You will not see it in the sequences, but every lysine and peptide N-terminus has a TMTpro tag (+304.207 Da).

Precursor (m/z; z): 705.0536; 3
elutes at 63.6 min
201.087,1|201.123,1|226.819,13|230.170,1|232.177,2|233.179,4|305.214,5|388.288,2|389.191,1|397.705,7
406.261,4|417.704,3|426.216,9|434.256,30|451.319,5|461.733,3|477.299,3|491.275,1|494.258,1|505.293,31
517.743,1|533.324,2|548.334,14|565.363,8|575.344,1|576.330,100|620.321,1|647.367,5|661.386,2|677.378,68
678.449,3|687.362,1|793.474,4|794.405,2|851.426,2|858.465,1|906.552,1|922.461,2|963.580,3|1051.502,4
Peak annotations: b1+ at 434.256; y2-NH3+ at 548.334; y2+ at 565.363; tag ion at 305.214; b3+ at 647.367; y1+ at 451.319; b7+ at 1051.502; y4+ at 793.474; a1+ at 406.261; y6+ at 963.580; y3+ at 678.449; b5+ at 851.426; b4+ at 794.405; b6+ at 922.461; b2+ at 533.324; y5+ at 906.552; b6-CH4SO+ at 858.465
Leading candidate: EVNM[Oxidation]GAEVGIDLNK [confident]
Theoretical neutral mass: 2112.1382 Da
Protein match: Transporter (Bd1738, Q6MM98)
Observed mass: 2112.139 Da
Stretches of unproven order: none

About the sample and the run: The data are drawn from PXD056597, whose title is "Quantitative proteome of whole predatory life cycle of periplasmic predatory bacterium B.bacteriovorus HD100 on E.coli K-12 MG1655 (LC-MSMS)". Taxonomy: Bdellovibrio bacteriovorus HD100. Protease used: trypsin. The instrument used was Orbitrap Fusion Lumos.